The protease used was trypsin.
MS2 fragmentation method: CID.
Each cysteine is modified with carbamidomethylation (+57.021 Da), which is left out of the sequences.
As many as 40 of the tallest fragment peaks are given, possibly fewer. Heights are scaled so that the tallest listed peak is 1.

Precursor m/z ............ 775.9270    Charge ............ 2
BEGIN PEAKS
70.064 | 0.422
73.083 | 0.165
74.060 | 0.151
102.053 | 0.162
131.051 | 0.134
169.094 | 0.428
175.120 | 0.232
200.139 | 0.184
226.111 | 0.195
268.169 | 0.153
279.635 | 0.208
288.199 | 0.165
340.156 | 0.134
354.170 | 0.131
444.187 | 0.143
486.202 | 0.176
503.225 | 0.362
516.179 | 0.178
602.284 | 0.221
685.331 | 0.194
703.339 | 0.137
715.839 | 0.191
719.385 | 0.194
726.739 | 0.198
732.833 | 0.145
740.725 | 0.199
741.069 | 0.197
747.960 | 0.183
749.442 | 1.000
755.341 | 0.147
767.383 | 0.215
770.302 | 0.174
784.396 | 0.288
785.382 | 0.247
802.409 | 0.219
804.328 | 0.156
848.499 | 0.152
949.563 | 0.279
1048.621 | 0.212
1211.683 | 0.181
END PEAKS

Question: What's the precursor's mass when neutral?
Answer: Applying (m/z − 1.00728) × 2 yields 1549.839 Da.

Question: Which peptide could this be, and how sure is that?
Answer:
1. PAGNYVTVPLNIHR, confident

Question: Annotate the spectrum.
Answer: 175.12: y1; 749.44: y6; 848.50: y7; 949.56: y8; 1048.62: y9; 1211.68: y10; 169.09: b2; 340.16: b4; 503.23: b5; 602.28: b6; 703.34: b7; 802.41: b8; 486.20: b5-NH3; 685.33: b7-H2O; 784.40: b8-H2O; 785.38: b8-NH3; 70.06: Imm-P; 74.06: Imm-T

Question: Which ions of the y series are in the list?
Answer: y1, y6, y7, y8, y9 and y10.